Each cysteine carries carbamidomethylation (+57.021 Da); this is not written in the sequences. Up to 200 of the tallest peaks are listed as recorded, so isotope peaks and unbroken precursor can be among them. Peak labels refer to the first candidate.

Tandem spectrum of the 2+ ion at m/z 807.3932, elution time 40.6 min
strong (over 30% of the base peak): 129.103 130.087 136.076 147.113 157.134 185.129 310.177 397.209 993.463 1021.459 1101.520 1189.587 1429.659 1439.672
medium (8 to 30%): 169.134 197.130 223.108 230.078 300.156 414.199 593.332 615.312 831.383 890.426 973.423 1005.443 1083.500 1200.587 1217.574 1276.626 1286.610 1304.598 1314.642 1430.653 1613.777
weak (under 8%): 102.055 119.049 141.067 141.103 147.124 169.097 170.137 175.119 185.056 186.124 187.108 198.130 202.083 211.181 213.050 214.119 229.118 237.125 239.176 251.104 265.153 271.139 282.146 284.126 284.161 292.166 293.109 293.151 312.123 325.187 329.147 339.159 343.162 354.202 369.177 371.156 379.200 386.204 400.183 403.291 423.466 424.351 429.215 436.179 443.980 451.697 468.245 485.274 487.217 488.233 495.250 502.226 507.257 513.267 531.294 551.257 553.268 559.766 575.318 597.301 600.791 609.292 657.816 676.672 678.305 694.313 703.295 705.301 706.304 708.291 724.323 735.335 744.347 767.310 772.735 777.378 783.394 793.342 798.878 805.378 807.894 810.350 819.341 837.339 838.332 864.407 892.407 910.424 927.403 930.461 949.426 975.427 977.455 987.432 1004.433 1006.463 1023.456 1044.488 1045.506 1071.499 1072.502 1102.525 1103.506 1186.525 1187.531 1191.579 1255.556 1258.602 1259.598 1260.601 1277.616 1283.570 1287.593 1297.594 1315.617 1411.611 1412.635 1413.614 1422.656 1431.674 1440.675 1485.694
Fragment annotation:
y1	147.11
y2	310.18
y3	397.21
y5	593.33
y6	744.35
y7	831.38
y8	930.46
y9	1044.49
y10	1101.52
y11	1200.59
y11^2+	600.79
y12	1314.64
y12^2+	657.82
y13	1429.66
b2	185.13
b3	300.16
b4	414.20
b5	513.27
b8	783.39
b10	1021.46
b12	1217.57
b13	1304.60
y1-H2O	129.10
y1-NH3	130.09
y2-H2O	292.17
y2-NH3	293.15
y3-H2O	379.20
y5-H2O	575.32
y10-H2O	1083.50
y12-NH3	1297.59
y13-NH3	1412.64
b3-H2O	282.15
b6-NH3	553.27
b10-NH3	1004.43
b13-H2O	1286.61
b13-NH3	1287.59
a2	157.13
a4	386.20
a5	485.27
a10	993.46
a12	1189.59
parent-NH3^2+	798.88
parent	1613.78
internal VS-H2O	169.10
internal PV-CO	169.13
internal NV-CO	186.12
internal VS	187.11
internal PV	197.13
internal DN-CO	202.08
internal NV	214.12
internal SY-CO	223.11
internal ID	229.12
internal DN	230.08
internal SY	251.10
internal NVG	271.14
internal PVS	284.16
internal DNV	329.15
internal IDN	343.16
imm(Y)	136.08
internal PV-CO M+1	170.14
y10 M+1	1102.53
y13 M+1	1430.65
Top candidate: AIDNVGNVSEPVSYK + a sodium ion in place of a proton (+21.982 Da) (site open) [90%]
Source protein: Cadherin domain-containing protein (HMPREF9195_00103, A0AA87THL0)

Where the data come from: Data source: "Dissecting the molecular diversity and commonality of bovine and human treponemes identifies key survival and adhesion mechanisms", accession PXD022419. Experimental condition: material: cell pellet. Digestion protease: trypsin. The mass spectrometer used for acquisition was Q Exactive.